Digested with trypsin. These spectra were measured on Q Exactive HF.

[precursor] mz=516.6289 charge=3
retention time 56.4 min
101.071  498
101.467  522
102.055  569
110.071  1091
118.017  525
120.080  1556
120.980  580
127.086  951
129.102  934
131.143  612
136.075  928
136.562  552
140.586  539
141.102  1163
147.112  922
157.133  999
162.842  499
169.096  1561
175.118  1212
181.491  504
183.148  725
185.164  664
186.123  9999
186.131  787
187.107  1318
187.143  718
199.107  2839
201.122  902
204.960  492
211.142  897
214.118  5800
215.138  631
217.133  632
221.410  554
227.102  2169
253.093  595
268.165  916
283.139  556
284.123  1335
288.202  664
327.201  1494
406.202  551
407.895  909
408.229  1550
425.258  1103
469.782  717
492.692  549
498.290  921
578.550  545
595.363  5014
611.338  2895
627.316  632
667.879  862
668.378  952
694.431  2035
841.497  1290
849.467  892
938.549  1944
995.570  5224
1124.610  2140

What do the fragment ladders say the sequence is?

Precursor record: m/z 516.6289 | charge 3+ | neutral mass 1546.865 Da.

y ladder (C-terminus first), start = water + proton (19.018):
y1 175.118: +156.100 = R
y2 288.202: +113.084 = L/I
y3 425.258: +137.056 = H
y5 595.363: +170.105 = a gap that fits A + V, or G + L/I (order open)
y6 694.431: +99.068 = V
y7 841.497: +147.066 = F
y8 938.549: +97.052 = P
y9 995.570: +57.021 = G
y10 1124.610: +129.040 = E
How far from the last y ion to MH+? 423.26 = residues left unassigned

The b-ion series, read from the N-terminus, with a start of 1.007 (one proton):
b2 214.118: +213.111 = a gap that fits G + R, or N + V (order open)
b3 327.201: +113.083 = L/I

From b 327.201, y 1124.610 and the neutral mass: 97.07 = P

Partial sequence: (213.111 Da)LPEGPFV(170.105 Da)HLR. I and L are not distinguished.

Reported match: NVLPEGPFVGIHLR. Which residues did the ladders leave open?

Gap 213.111 -> NV (213.111)
Gap 170.105 -> GI (170.106)
Peptide mass: 1546.862 Da (calculated).

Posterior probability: 99%
Peaks accounted for: 186.12 (a2), 214.12 (b2), 995.57 (y9), 595.36 (y5), 611.34 (y11++), 199.11 (int. PE-CO), 227.10 (int. PE), 1124.61 (y10), 694.43 (y6), 938.55 (y8), 120.08 (imm. F), 408.23 (y3-NH3), 327.20 (b3), 284.12 (int. PEG), 841.50 (y7), 175.12 (y1), 425.26 (y3), 110.07 (imm. H), 668.38 (y12++ iso1), 498.29 (y9++), 407.90 (y11+++), 211.14 (int. LP), 667.88 (y12++), 183.15 (int. LP-CO), 469.78 (y8++), 288.20 (y2), 102.06 (imm. E)